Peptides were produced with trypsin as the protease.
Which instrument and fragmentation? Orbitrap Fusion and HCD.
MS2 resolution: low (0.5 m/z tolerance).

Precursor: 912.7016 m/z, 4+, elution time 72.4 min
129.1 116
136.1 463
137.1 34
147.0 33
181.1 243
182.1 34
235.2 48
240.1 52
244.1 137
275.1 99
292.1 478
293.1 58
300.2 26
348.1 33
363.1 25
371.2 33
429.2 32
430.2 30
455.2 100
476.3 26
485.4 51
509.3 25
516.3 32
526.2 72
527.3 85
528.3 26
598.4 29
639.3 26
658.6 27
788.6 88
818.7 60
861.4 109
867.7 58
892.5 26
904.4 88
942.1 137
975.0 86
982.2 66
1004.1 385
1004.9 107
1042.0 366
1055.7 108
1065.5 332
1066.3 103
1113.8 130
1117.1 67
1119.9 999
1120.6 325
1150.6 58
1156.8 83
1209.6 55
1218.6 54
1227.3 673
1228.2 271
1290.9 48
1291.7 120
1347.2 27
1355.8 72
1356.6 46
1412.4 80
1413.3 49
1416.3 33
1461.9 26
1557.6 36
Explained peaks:
m/z 129.1: y1-H2O
m/z 136.1: immonium Y
m/z 147.0: y1
m/z 244.1: y2
m/z 275.1: b2-NH3
m/z 292.1: b2
m/z 455.2: b3
m/z 485.4: y8^2
m/z 526.2: b4
m/z 527.3: y4
m/z 528.3: y4 13C
m/z 598.4: y5
m/z 639.3: b5
m/z 788.6: y13^2
m/z 861.4: y22^3
m/z 904.4: y23^3
m/z 942.1: y24^3
m/z 975.0: y25^3 or b25^3
m/z 982.2: y17^2
m/z 1004.1: y26^3
m/z 1042.0: y27^3
m/z 1055.7: y18^2
m/z 1065.5: y28^3
m/z 1119.9: y29^3
m/z 1227.3: y21^2
m/z 1355.8: y23^2
m/z 1412.4: y24^2
Proposed sequence: YQYALSVLEKPMDFTGNDTYNLDRSKAPWPK (confident)
PTMs: none; Elemental formula: C166H247N41O50S; Theoretical neutral mass: 3646.7766 Da; Neutral mass: 3646.777 Da